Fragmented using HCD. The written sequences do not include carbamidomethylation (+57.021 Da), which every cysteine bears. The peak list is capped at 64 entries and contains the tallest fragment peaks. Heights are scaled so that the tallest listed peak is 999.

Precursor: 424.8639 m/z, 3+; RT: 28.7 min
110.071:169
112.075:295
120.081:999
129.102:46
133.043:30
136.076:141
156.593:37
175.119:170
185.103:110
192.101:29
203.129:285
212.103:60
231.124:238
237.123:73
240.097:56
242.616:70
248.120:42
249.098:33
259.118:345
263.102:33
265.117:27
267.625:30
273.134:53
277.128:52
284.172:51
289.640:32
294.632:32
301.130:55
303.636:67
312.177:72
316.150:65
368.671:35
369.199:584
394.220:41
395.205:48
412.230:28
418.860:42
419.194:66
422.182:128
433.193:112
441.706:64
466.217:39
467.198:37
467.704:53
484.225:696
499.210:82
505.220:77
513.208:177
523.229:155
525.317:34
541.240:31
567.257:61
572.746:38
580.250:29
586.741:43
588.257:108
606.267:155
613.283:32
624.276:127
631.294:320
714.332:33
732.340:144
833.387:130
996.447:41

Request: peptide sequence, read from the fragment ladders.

Since the precursor at m/z 424.8639 has charge 3+, its neutral mass is 1271.570 Da.

Reading the y ions from the C-terminus, with water plus a proton (19.018) as the start:
y1 175.119: +156.101 = R
y2 312.177: +137.058 = H
y3 369.199: +57.022 = G
y4 484.225: +115.026 = D
y5 631.294: +147.069 = F
y6 732.340: +101.046 = T
y7 833.387: +101.047 = T
y8 996.447: +163.060 = Y
From the last y ion to the intact peptide (MH+): 276.13 = maybe E + F, or L/I + Y; order not shown

With a proton (1.007) as the starting point, the b ladder from the N-terminus reads:
b2 277.128: +276.121 = maybe E + F; order not shown
b4 541.240: +264.112 = maybe T + Y; order not shown

Putting the steps together: <276.121>YTTFDGHR. This is not a full sequence.

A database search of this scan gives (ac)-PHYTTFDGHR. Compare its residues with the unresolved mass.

276.121 Da is (ac)-PH, whose residues add up to 276.122.
Its calculated mass is 1271.568 Da, and the precursor gives 1271.570.

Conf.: 0.99
Peak annotations: Imm-H (110.071); a1 (112.075); Imm-F (120.081); Imm-Y (136.076); y2++ (156.593); y1 (175.119); y3++ (185.103); internal YT-CO (237.123); y4++ (242.616); b2-H2O (259.118); internal FD (263.102); internal YT (265.117); internal HY-CO (273.134); b2 (277.128); internal HY (301.130); y2 (312.177); y5++ (316.150); y3 (369.199); precursor-H2O+++ (418.860); b3-H2O (422.182); y4-H2O (466.217); y4-NH3 (467.198); y4 (484.225); b4-H2O (523.229); b4 (541.240); y9++ (567.257); y5-H2O (613.283); b5-H2O (624.276); y5 (631.294); y6-H2O (714.332); y6 (732.340); y7 (833.387); y8 (996.447)